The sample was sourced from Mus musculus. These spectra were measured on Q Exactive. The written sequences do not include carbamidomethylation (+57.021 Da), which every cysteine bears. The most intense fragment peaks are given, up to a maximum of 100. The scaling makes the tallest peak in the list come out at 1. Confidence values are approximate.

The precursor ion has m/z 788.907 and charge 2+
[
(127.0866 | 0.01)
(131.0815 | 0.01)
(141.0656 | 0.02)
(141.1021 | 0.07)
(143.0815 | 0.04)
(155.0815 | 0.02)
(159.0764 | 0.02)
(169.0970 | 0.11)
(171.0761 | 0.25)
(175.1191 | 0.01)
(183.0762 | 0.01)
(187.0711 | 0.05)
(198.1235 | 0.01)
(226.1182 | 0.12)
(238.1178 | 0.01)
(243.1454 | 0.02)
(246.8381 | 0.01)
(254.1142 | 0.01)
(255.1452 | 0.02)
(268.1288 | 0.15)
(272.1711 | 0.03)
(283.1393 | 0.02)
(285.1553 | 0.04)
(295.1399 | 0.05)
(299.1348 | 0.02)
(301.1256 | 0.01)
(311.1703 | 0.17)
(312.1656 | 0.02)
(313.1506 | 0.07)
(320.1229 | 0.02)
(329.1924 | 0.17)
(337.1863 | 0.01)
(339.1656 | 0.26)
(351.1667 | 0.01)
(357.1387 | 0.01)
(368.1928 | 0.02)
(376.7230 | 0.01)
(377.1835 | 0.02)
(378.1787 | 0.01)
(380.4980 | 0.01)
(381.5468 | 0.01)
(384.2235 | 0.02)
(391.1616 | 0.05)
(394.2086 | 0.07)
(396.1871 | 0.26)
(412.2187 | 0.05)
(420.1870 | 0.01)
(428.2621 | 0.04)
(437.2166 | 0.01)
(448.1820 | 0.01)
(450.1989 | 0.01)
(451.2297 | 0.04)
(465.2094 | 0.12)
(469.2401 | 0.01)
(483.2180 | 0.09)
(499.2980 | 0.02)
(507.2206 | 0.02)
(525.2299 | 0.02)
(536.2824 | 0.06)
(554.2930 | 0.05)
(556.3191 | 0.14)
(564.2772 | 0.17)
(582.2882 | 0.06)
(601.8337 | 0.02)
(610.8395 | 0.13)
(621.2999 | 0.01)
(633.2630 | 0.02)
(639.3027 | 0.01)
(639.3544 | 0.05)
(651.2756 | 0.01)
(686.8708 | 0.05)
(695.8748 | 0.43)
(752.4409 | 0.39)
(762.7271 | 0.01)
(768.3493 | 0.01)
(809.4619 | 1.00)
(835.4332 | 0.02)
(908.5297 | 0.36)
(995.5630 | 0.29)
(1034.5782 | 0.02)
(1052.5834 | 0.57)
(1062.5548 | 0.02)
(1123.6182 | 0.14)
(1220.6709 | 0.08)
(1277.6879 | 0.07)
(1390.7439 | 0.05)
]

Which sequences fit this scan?
GEP(+15.99)GPAGSVGPVGAVGPR
Assignment confidence: 0.99
Runners-up: none

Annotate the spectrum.
int GP-CO = 127.0866 | int PA-CO = 141.1021 | int P(+15.99)G-CO = 143.0815 | int GP = 155.0815 | a2+ = 159.0764 | int PA = 169.0970 | int P(+15.99)G = 171.0761 | y1+ = 175.1191 | b2+ = 187.0711 | int GPA = 226.1182 | y2-NH3+ = 255.1452 | int P(+15.99)GP = 268.1288 | y2+ = 272.1711 | int GPAG = 283.1393 | int GAVG = 285.1553 | int GPVG = 311.1703 | y3-NH3+ = 312.1656 | int PAGS = 313.1506 | y3+ = 329.1924 | int P(+15.99)GPA = 339.1656 | b4+ = 357.1387 | int P(+15.99)GPAG = 396.1871 | int PAGSV = 412.2187 | y4+ = 428.2621 | int PAGSVG = 469.2401 | int P(+15.99)GPAGS = 483.2180 | y5+ = 499.2980 | b6-H2O+ = 507.2206 | b6+ = 525.2299 | y6+ = 556.3191 | y14-H2O++ = 601.8337 | y14++ = 610.8395 | y15++ = 639.3544 | b8-H2O+ = 651.2756 | y16-H2O++ = 686.8708 | y16++ = 695.8748 | y8+ = 752.4409 | b9+ = 768.3493 | y9+ = 809.4619 | y10+ = 908.5297 | y11+ = 995.5630 | y12-H2O+ = 1034.5782 | y12+ = 1052.5834 | y13+ = 1123.6182 | y14+ = 1220.6709 | y15+ = 1277.6879 | y16+ = 1390.7439

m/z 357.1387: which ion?
The signal at m/z 357.1387 is annotated b4+: the first 4 residues (GEPG), charge 1+.

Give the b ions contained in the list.
b2, b4, b6 and b9.

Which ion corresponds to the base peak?
The signal at m/z 809.4619 corresponds to y9+, namely the last 9 residues (GPVGAVGPR), charge 1+.